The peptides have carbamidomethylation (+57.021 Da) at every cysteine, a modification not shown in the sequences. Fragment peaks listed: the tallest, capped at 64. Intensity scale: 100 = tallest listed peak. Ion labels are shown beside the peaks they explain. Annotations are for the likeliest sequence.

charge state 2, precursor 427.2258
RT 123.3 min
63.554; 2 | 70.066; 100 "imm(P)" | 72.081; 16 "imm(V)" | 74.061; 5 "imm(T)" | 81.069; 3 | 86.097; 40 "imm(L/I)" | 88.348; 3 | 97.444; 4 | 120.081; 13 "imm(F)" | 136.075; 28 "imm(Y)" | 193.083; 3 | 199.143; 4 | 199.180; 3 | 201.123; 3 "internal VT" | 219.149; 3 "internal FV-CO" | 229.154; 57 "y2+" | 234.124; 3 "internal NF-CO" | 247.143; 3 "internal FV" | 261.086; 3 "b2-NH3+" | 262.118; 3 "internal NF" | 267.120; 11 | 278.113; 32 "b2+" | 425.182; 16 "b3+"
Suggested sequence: YNFVTPL
Posterior probability: 75%

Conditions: The enzyme used for digestion was trypsin. Run on Q Exactive Plus.